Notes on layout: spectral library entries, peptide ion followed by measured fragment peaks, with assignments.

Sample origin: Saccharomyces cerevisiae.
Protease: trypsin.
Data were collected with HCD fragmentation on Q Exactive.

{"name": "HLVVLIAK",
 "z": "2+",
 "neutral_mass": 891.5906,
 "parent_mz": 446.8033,
 "mz": [755.543, 746.394, 708.369, 642.459, 637.320, 631.360, 613.809, 586.396, 581.819, 573.303, 562.372, 548.322, 540.282, 512.321, 508.287, 494.311, 449.288, 411.127, 395.201, 389.242, 361.027, 360.030, 359.029, 331.235, 312.229, 276.157, 263.102, 261.159, 251.151, 251.103, 246.133, 244.166, 235.106, 233.165, 223.155, 223.108, 218.150, 217.098, 201.123, 199.181, 185.165, 185.129, 180.102, 175.119, 173.129, 157.134, 149.023, 147.113, 136.076, 130.087, 129.103, 120.081, 110.072, 102.056, 101.072, 91.058, 87.056, 86.097, 84.082, 84.045, 74.061, 72.082, 70.066, 69.071],
 "intensity": [30, 75, 143, 55, 68, 76, 49, 23, 33, 27, 69, 32, 31, 26, 87, 26, 41, 39, 36, 24, 57, 86, 38, 24, 27, 31, 54, 23, 121, 25, 34, 54, 54, 137, 84, 113, 69, 32, 35, 32, 46, 125, 25, 61, 26, 229, 45, 165, 69, 87, 230, 631, 196, 53, 34, 28, 29, 1000, 151, 56, 23, 101, 51, 42],
 "ion": ["y7", "", "", "y6", "", "", "", "", "", "", "b5", "", "", "", "", "", "b4", "", "", "", "", "", "", "y3", "int. LVV", "", "", "", "b2", "", "", "", "", "", "a2", "", "y2", "", "y2-NH3", "", "", "", "", "", "", "", "", "y1", "", "y1-NH3", "y1-H2O", "", "imm H", "", "", "", "", "imm L/I", "imm K-NH3", "", "", "imm V", "", ""]}
Estimated probability: 0.99

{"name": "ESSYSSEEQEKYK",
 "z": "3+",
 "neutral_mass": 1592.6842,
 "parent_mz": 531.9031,
 "mz": [1127.524, 960.418, 953.465, 949.447, 932.426, 862.418, 824.430, 817.414, 770.342, 748.372, 703.362, 689.819, 689.354, 685.356, 645.798, 633.350, 606.311, 574.329, 567.318, 564.265, 523.750, 523.261, 522.767, 520.750, 513.746, 507.240, 504.737, 475.228, 468.229, 431.714, 430.192, 421.171, 420.210, 361.199, 360.142, 352.184, 342.130, 324.119, 317.109, 310.176, 296.124, 288.203, 286.104, 274.189, 231.098, 223.108, 219.116, 217.082, 213.087, 203.104, 202.082, 201.123, 199.071, 195.076, 175.120, 175.071, 173.129, 171.077, 153.066, 147.113, 147.077, 136.076, 130.087, 129.103],
 "intensity": [43, 36, 34, 386, 48, 311, 38, 65, 31, 146, 1000, 47, 51, 31, 103, 204, 59, 32, 40, 261, 47, 70, 91, 99, 39, 134, 30, 494, 56, 130, 33, 39, 43, 61, 42, 159, 98, 197, 34, 35, 91, 316, 33, 40, 105, 147, 74, 33, 255, 65, 40, 138, 57, 172, 117, 36, 144, 62, 36, 90, 45, 328, 31, 115],
 "ion": ["y9", "", "y7", "", "", "", "", "", "", "", "", "", "", "", "y10(2+)", "", "", "", "y4", "y9(2+)", "", "", "", "y8(2+)", "", "", "", "", "y7-H2O(2+)", "", "", "", "", "", "", "", "", "", "", "y2", "", "", "b3-H2O", "", "", "", "", "b2", "", "", "", "", "b2-H2O", "", "", "", "", "", "", "y1", "y2-NH3(2+)", "imm Y", "y1-NH3", "y1-H2O"]}
Estimated probability: 0.99

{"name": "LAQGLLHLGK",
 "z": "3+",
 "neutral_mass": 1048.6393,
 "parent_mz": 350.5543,
 "mz": [848.496, 737.468, 600.408, 567.361, 534.341, 532.291, 531.307, 528.357, 487.326, 468.785, 454.279, 451.267, 442.757, 433.267, 424.755, 424.262, 421.255, 415.272, 369.239, 364.235, 341.220, 333.134, 322.187, 317.219, 284.185, 283.176, 257.126, 251.151, 250.155, 244.166, 243.147, 232.110, 228.135, 207.113, 204.134, 202.108, 200.139, 200.103, 185.165, 185.129, 183.077, 158.082, 157.134, 147.113, 143.118, 143.094, 130.087, 129.103, 125.060, 123.117, 123.081, 120.081, 115.076, 114.092, 113.060, 110.072, 101.072, 101.060, 97.066, 96.870, 89.072, 86.097, 84.082, 84.045],
 "intensity": [22, 187, 63, 65, 26, 33, 21, 26, 70, 37, 97, 62, 19, 31, 255, 157, 25, 21, 51, 21, 23, 19, 20, 96, 31, 19, 21, 54, 53, 32, 46, 25, 21, 31, 113, 29, 26, 79, 82, 110, 63, 209, 214, 67, 67, 28, 37, 88, 20, 40, 25, 69, 31, 28, 24, 85, 71, 38, 32, 22, 76, 1000, 67, 59],
 "ion": ["y8-NH3", "y7", "", "y5", "", "", "", "", "", "y9(2+)", "y4", "", "", "y8(2+)", "y8-NH3(2+)", "", "int. GLLH", "", "y7(2+)", "int. LLH", "", "", "", "y3", "y5(2+)", "", "int. AQG", "int. LH", "", "", "", "", "", "", "y2", "", "", "int. AQ", "", "b2", "", "", "a2", "y1", "", "", "y1-NH3", "y1-H2O", "", "", "", "", "", "", "", "imm H", "imm Q", "", "", "", "", "imm L/I", "imm K-NH3", "imm Q-NH3"]}
Estimated probability: 0.99

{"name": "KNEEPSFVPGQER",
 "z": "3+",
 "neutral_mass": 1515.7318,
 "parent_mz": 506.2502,
 "mz": [931.453, 899.415, 832.386, 815.366, 814.379, 812.410, 765.391, 764.894, 736.328, 709.857, 685.318, 684.829, 672.329, 667.307, 644.832, 613.838, 611.315, 609.808, 586.295, 569.263, 556.792, 527.294, 501.230, 489.239, 486.256, 432.223, 427.148, 420.993, 419.995, 416.039, 407.690, 372.052, 293.651, 293.619, 286.013, 277.155, 260.035, 249.160, 247.999, 235.145, 231.098, 217.988, 210.026, 203.103, 201.124, 193.098, 188.014, 187.144, 187.109, 185.092, 183.150, 178.054, 175.119, 173.128, 171.150, 155.082, 147.113, 140.072, 136.076, 130.087, 129.103, 127.087, 120.081, 110.072],
 "intensity": [44, 37, 408, 55, 65, 73, 71, 35, 53, 27, 127, 26, 34, 108, 31, 30, 44, 47, 1000, 34, 51, 32, 63, 152, 27, 32, 162, 27, 46, 32, 36, 33, 451, 32, 35, 36, 51, 59, 27, 111, 69, 33, 443, 90, 40, 46, 30, 32, 28, 29, 29, 474, 147, 65, 34, 66, 87, 26, 264, 37, 161, 35, 486, 53],
 "ion": ["b8", "", "b7", "b7-NH3", "b7-H2O", "", "", "", "", "", "b6", "", "", "b6-H2O", "", "", "", "", "y5", "y5-NH3", "", "", "b4", "y4", "", "y3", "", "", "", "", "b7-H2O(2+)", "", "y5(2+)", "", "", "", "", "", "", "", "", "", "", "", "", "", "", "", "", "int. PS", "", "", "y1", "", "", "int. PG", "", "", "", "", "", "int. PG-CO", "imm F", ""]}
Estimated probability: 0.99

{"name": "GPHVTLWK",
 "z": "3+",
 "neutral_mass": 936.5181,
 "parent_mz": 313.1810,
 "mz": [547.323, 492.258, 446.276, 440.757, 392.229, 391.209, 333.192, 331.029, 316.164, 300.171, 295.154, 295.118, 295.066, 294.200, 292.141, 289.177, 288.170, 280.172, 277.143, 274.130, 272.177, 267.124, 267.073, 257.186, 255.123, 235.118, 232.635, 209.117, 204.125, 193.123, 188.136, 187.133, 170.060, 159.092, 155.071, 151.097, 149.024, 147.113, 144.111, 143.107, 141.102, 139.075, 133.086, 130.087, 129.103, 127.087, 123.081, 120.081, 117.092, 111.081, 110.072, 99.081, 97.065, 96.871, 91.055, 89.060, 87.045, 86.097, 84.082, 81.071, 74.061, 73.066, 72.082, 70.066],
 "intensity": [64, 105, 117, 79, 92, 54, 317, 66, 88, 47, 69, 50, 104, 44, 112, 124, 147, 81, 69, 86, 49, 63, 109, 1000, 52, 150, 106, 45, 56, 44, 81, 52, 56, 177, 45, 47, 65, 204, 78, 76, 45, 47, 170, 94, 156, 58, 65, 103, 95, 53, 174, 146, 77, 46, 91, 284, 101, 693, 192, 49, 95, 75, 380, 167],
 "ion": ["y4", "b5", "y3", "y7(2+)", "y6(2+)", "b4", "y2", "", "y2-NH3", "", "", "", "", "", "b3", "", "", "", "", "b3-H2O", "", "", "", "", "", "", "", "", "", "", "", "", "", "imm W", "", "", "", "y1", "", "", "", "", "", "y1-NH3", "y1-H2O", "a2", "", "", "", "", "imm H", "", "", "", "", "", "", "imm L/I", "imm K-NH3", "", "y1(2+)", "", "imm V", "imm P"]}
Estimated probability: 0.99

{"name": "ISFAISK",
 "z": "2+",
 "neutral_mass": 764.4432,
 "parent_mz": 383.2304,
 "mz": [652.365, 651.343, 634.353, 603.326, 586.304, 565.335, 548.320, 539.240, 522.304, 505.282, 451.267, 419.228, 418.266, 391.233, 375.233, 347.230, 311.046, 306.145, 299.104, 293.653, 288.203, 274.664, 271.177, 271.108, 261.158, 243.134, 243.114, 234.145, 234.124, 233.165, 219.113, 216.135, 215.139, 207.114, 202.050, 201.124, 201.066, 199.181, 175.119, 174.069, 174.055, 173.129, 163.087, 157.135, 147.113, 146.061, 136.076, 130.086, 129.102, 120.081, 120.045, 86.097, 84.082, 72.082, 70.066, 69.071],
 "intensity": [204, 31, 14, 51, 11, 108, 170, 20, 60, 10, 127, 21, 51, 12, 10, 59, 26, 60, 40, 90, 150, 63, 18, 135, 21, 23, 11, 114, 11, 22, 14, 11, 36, 15, 118, 78, 10, 18, 97, 11, 132, 87, 15, 10, 33, 19, 130, 15, 32, 102, 10, 1000, 28, 32, 97, 38],
 "ion": ["y6", "", "y6-H2O", "", "", "y5", "", "", "", "", "", "b4", "y4", "a4", "", "y3", "", "int. SFA", "", "", "", "", "", "", "", "", "", "y2", "", "", "int. FA", "y2-H2O", "", "", "", "b2", "", "", "", "", "", "a2", "", "", "y1", "", "", "y1-NH3", "y1-H2O", "imm F", "", "imm L/I", "imm K-NH3", "", "", ""]}
Estimated probability: 0.99